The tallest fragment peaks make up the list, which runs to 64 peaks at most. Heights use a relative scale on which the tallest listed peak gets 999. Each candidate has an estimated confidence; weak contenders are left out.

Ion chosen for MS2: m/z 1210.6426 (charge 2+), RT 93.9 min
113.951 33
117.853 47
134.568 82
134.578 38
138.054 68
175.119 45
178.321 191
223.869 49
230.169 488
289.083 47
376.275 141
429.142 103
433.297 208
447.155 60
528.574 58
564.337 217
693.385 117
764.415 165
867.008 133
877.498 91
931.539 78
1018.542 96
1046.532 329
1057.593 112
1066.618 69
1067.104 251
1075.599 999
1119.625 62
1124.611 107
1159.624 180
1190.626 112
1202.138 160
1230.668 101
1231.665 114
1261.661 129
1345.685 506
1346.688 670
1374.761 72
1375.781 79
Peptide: [Acetyl]-MDASLEK[TMT6plex]IADPTLAEMGK[TMT6plex]
Assignment confidence: high, 99%
Not ruled out: none in contention
Calculated monoisotopic mass: 2419.2744 Da; Matched intensity: 80%; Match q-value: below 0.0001; Residues whose order the peaks leave open: M1-D2, A3-S4, L5-K7, P11-T12
Annotation: [(376.28, "y1"), (433.30, "y2"), (564.34, "y3"), (693.39, "y4"), (764.42, "y5"), (877.50, "y6"), (1075.60, "y8"), (1190.63, "y9"), (1261.66, "y10"), (1374.76, "y11"), (1066.62, "y16²⁺"), (289.08, "b2"), (447.16, "b4"), (1046.53, "b7"), (1159.62, "b8"), (1230.67, "b9"), (1345.69, "b10"), (1057.59, "y8-H2O"), (429.14, "b4-H2O"), (1018.54, "a7"), (1202.14, "p-NH3²⁺"), (230.17, "cleaved tag"), (1231.67, "b9 iso1"), (1346.69, "b10 iso1")]

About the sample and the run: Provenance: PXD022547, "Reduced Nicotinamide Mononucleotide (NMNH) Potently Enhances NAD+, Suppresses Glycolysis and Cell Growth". Source species: Homo sapiens. Sample details: material: cultured cells. Protease for the digest: trypsin. Mass spectrometer: Orbitrap Fusion Lumos. Fragmentation method: HCD.